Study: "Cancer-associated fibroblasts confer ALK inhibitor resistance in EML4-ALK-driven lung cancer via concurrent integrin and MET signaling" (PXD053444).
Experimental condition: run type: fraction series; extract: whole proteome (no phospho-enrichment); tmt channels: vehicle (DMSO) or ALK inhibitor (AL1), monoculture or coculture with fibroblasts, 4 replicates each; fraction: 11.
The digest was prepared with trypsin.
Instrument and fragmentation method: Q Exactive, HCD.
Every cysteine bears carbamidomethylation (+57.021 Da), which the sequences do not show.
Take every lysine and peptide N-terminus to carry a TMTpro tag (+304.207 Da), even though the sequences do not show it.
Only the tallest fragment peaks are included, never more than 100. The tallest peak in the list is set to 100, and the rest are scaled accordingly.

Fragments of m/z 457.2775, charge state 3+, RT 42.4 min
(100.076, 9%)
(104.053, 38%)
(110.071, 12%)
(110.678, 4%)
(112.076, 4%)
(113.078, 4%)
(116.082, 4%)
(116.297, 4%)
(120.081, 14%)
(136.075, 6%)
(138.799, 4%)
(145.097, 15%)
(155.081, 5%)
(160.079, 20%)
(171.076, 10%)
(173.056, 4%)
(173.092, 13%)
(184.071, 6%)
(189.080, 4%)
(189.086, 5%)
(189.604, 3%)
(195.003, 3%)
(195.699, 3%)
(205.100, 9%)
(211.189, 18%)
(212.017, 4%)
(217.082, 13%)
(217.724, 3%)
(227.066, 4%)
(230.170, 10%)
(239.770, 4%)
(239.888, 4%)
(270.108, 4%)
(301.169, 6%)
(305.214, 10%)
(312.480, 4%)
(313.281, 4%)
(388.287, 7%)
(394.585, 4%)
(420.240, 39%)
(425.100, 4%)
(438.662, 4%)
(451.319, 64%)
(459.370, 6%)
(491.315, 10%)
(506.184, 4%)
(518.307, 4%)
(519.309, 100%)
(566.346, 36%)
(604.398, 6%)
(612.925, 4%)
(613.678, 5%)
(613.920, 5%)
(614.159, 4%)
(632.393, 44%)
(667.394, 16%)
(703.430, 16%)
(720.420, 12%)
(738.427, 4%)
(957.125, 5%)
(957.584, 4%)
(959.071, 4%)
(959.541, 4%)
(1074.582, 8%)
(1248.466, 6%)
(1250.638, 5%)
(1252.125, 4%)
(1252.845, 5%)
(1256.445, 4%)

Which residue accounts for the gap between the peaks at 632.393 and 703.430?
The interval measures 71.037 and matches alanine (A), residue mass 71.037.

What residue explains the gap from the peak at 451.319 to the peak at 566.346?
The two peaks differ by 115.027; this matches aspartate (D), residue mass 115.027.

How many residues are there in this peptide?
The peptide has 7 residues.

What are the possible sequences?
DVIATDK (confidence 0.99)

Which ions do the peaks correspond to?
y1+ (451.32) | y2+ (566.35) | y3+ (667.39) | y4+ (738.43) | b1+ (420.24) | b2+ (519.31) | b3+ (632.39) | b4+ (703.43) | y4-H2O+ (720.42) | a2+ (491.32) | a3+ (604.40) | int(AT-CO) (145.10) | int(AT-H2O) (155.08) | int(AT) (173.09) | int(TD-CO) (189.09) | int(TD) (217.08) | intact tag (305.21)

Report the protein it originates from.
Malate dehydrogenase, cytoplasmic (MDH1, P40925), residues 67 to 73.

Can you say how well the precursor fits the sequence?
Theoretical m/z = 457.2776, thus error = -0.2 ppm.

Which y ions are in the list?
y1, y2, y3 and y4.

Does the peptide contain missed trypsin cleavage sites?
No, none.